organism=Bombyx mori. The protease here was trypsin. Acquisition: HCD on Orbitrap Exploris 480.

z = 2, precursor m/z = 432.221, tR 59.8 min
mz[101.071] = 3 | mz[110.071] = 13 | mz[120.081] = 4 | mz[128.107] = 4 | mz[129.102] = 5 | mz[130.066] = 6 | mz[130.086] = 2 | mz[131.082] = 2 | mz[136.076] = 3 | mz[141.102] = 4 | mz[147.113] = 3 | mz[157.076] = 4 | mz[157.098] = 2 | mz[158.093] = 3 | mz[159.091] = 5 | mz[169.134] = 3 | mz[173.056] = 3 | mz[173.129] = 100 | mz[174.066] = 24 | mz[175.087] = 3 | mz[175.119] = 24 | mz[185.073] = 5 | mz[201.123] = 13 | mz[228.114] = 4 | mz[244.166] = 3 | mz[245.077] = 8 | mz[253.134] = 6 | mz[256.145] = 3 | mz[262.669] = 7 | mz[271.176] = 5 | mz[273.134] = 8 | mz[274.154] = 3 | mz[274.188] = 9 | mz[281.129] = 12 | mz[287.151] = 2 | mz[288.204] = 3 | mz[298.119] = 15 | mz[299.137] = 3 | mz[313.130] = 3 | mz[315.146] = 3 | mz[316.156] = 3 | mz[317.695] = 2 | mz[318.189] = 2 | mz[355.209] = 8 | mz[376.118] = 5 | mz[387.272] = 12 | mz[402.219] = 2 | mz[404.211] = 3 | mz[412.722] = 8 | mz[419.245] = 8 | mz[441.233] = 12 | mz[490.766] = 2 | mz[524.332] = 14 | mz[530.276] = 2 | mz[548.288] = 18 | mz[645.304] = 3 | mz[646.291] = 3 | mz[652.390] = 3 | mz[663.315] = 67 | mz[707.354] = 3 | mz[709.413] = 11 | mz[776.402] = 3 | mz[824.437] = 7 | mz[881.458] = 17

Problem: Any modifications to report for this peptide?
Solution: No, none.

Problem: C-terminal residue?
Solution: Arginine, i.e. R.

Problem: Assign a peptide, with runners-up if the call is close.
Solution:
* SLDEMIR, probability 0.99

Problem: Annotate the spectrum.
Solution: [(173.13, "a2"), (663.32, "y5"), (175.12, "y1"), (548.29, "y4"), (201.12, "b2"), (419.25, "y3"), (245.08, "int(DE)"), (271.18, "y2-NH3"), (376.12, "int(DEM)"), (316.16, "b3"), (158.09, "y1-NH3"), (288.20, "y2"), (646.29, "y5-NH3"), (776.40, "y6"), (645.30, "y5-H2O"), (530.28, "y4-H2O"), (402.22, "y3-NH3")]

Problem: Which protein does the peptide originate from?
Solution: Ribosome maturation protein SBDS (101735480, A0A8R1WMR5), residues 221 to 227.

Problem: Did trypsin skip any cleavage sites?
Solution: There are none.

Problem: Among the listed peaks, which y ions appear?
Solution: y1, y2, y3, y4, y5 and y6.